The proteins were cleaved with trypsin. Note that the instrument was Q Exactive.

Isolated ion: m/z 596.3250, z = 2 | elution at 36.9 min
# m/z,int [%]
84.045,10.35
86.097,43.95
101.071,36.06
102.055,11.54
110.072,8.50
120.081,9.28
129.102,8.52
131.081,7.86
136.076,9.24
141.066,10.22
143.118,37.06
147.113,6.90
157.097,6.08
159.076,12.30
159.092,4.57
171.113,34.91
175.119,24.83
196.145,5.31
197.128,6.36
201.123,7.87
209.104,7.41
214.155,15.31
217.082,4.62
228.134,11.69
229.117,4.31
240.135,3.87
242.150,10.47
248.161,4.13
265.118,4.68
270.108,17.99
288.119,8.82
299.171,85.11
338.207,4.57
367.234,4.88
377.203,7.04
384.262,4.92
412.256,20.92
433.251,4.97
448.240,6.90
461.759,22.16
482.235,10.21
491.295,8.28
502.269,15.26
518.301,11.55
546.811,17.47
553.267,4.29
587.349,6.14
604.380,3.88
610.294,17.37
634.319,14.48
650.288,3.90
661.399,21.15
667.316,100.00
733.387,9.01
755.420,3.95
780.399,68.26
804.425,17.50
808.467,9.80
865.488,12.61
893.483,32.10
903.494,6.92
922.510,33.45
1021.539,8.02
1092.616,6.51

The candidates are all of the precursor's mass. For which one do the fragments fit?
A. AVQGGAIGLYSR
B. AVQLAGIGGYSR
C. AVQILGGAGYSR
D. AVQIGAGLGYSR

Answer: C
Count of matched b and y ions: 5 for A, 8 for B, 11 for C and 8 for D.

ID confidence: 0.99
Peaks accounted for: 84.045 [immonium Q-NH3]; 86.097 [immonium L/I]; 101.071 [immonium Q]; 136.076 [immonium Y]; 143.118 [a2]; 171.113 [b2]; 175.119 [y1]; 214.155 [int QI-CO]; 228.134 [int VQ]; 242.150 [int QI]; 299.171 [b3]; 384.262 [a4]; 412.256 [b4]; 482.235 [y4]; 502.269 [y10-H2O++]; 553.267 [y5]; 610.294 [y6]; 650.288 [y7-NH3]; 667.316 [y7]; 780.399 [y8]; 893.483 [y9]; 1021.539 [y10]